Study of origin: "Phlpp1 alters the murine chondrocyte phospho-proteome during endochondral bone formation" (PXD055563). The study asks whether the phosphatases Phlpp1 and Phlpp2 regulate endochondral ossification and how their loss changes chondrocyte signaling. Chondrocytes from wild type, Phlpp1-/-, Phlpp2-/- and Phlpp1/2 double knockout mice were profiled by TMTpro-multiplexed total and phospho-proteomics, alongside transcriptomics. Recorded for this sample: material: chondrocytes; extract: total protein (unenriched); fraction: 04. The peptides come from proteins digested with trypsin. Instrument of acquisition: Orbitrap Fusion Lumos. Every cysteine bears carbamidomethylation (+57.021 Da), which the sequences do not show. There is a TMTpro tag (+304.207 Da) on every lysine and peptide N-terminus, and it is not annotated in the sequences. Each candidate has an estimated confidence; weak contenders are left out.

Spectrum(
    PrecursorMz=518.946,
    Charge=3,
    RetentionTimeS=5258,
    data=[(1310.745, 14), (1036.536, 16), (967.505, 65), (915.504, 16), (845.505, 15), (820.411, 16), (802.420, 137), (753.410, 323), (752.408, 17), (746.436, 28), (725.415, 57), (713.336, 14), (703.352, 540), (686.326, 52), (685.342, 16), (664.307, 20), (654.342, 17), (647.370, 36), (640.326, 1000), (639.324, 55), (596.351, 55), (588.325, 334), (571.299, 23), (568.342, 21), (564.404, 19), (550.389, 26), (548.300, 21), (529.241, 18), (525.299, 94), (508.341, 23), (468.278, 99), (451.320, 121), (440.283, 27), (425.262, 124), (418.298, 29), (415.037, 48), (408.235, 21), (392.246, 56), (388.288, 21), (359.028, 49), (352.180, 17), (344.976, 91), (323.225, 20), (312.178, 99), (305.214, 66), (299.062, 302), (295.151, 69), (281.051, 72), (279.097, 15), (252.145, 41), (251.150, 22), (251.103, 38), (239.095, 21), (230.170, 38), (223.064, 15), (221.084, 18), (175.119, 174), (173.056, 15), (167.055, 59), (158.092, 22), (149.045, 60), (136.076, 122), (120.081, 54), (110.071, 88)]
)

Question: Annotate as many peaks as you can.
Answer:
m/z 110.071: Imm-H
m/z 136.076: Imm-Y
m/z 158.092: y1-NH3+
m/z 173.056: internal GD
m/z 175.119: y1+
m/z 251.103: internal DY-CO
m/z 251.150: internal LH
m/z 279.097: internal DY
m/z 295.151: y2-NH3+
m/z 305.214: whole tag
m/z 312.178: y2+
m/z 352.180: y5++
m/z 408.235: y3-NH3+
m/z 425.262: y3+
m/z 440.283: a1+
m/z 468.278: b1+
m/z 525.299: b2+
m/z 529.241: internal DYLH
m/z 571.299: y4-NH3+
m/z 588.325: y4+
m/z 640.326: b3+
m/z 685.342: y5-H2O+
m/z 686.326: y5-NH3+
m/z 703.352: y5+
m/z 725.415: a4+
m/z 753.410: b4+
m/z 802.420: y6+
m/z 915.504: y7+
m/z 967.505: b6+

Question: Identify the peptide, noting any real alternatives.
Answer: YGDLVDYLHR
Probability correct: 0.99
Other candidates: none

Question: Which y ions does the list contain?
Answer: y1, y2, y3, y4, y5, y6 and y7.

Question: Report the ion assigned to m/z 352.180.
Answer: The peak at m/z 352.180 is the ion y5++, which here means the last 5 residues (DYLHR), charge 2+.

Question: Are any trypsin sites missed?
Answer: No missed sites.

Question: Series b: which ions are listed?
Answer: b1, b2, b3, b4 and b6.